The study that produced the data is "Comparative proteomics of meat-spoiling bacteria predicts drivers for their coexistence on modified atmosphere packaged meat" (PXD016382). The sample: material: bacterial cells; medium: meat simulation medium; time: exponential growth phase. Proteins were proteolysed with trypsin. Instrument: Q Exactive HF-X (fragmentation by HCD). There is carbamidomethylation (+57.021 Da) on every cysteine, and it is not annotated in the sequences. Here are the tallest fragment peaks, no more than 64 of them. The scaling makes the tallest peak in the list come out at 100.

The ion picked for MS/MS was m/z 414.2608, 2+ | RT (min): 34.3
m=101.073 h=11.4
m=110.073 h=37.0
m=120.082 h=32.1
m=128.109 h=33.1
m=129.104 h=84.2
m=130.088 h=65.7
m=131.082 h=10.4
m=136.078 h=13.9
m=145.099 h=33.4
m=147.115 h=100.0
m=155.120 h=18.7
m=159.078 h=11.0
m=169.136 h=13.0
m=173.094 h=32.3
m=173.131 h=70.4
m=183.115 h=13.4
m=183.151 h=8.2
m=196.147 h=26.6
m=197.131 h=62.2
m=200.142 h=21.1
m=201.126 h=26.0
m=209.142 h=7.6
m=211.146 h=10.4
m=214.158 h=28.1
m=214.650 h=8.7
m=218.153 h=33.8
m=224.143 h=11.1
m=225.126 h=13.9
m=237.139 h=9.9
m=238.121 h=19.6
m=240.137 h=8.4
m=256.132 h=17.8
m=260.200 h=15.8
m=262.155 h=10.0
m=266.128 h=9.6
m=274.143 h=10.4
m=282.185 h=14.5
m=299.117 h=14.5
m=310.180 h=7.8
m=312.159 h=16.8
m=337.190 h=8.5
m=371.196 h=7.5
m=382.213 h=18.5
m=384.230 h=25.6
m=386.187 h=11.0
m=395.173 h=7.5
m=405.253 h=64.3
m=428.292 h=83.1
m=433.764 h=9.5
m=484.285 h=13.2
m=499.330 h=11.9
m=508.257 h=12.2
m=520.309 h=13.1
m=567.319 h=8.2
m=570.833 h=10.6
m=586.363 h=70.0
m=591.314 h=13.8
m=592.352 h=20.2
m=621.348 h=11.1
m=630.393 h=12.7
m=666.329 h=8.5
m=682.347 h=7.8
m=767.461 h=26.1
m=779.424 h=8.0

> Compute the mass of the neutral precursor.
Take the m/z, subtract 1.00728, multiply what remains by 2, and you get 826.507 Da.

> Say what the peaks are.
a1 at 101.073 | y1-H2O at 129.104 | y1-NH3 at 130.088 | y1 at 147.115 | y2-H2O at 200.142 | y2-NH3 at 201.126 | a2 at 214.158 | y4++ at 214.650 | y2 at 218.153 | b2-H2O at 224.143 | b2-NH3 at 225.126 | SAP-H2O internal at 238.121 | SAP internal at 256.132 | APL internal at 282.185 | b3-NH3 at 312.159 | b4-H2O at 382.213 | p-H2O++ at 405.253 | y4 at 428.292 | y5 at 499.330 | y6 at 586.363 | b6-H2O at 592.352

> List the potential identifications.
QLSAPLAK
Match probability: 0.99

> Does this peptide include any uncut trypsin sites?
No, none.

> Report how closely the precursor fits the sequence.
Against the calculated m/z of 414.2529, the error is +19.1 ppm.

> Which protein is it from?
Cation-translocating P-type ATPase (MX635_01155, A0A2R8A326, Carnobacterium divergens), residues 109 to 116; number of other genes with the same peptide: 1.

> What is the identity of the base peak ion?
The peak at m/z 147.115 is assigned to y1, which represents the last residue (K), charge 1+.